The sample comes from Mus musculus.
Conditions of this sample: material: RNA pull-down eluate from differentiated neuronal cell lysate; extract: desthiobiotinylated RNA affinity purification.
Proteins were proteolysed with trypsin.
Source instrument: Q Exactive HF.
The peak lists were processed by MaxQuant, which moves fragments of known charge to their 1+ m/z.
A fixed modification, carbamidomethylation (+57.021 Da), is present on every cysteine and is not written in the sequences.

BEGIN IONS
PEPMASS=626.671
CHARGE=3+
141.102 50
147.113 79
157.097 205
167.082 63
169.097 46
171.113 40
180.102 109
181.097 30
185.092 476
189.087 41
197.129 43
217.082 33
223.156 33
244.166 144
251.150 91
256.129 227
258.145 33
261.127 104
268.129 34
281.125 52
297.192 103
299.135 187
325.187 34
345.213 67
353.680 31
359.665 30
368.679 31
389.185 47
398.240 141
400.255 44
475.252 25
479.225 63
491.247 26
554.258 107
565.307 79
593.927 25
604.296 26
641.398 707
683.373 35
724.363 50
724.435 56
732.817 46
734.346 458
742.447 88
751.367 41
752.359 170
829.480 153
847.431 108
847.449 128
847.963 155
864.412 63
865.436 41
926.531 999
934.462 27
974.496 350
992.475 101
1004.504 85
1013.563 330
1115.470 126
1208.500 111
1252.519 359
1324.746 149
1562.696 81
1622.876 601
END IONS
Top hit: SPAPSNPTLSPSTPAKTPK
Posterior probability: 0.99
Calculated monoisotopic mass: 1876.9894 Da
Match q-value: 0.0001
Order taken from the database: S1-P2, P4-N6, P7-T8, P14-K16
Fragment matches:
int PA-CO: 141.102
y1+: 147.113
a2+: 157.097
b2-H2O+: 167.082
int PA: 169.097
b2+: 185.092
int ST: 189.087
y2+: 244.166
b3+: 256.129
int PSN-H2O: 281.125
int PAK: 297.192
int PSN: 299.135
y3+: 345.213
int TPAK: 398.240
b6+: 554.258
y17+++: 565.307
y6+: 641.398
a8+: 724.363
y7-H2O+: 724.435
b8-H2O+: 734.346
y7+: 742.447
b8+: 752.359
y8+: 829.480
b9-H2O+: 847.431
b9+: 865.436
y9+: 926.531
b10-H2O+: 934.462
y10+: 1013.563
y13+: 1324.746
y16+: 1622.876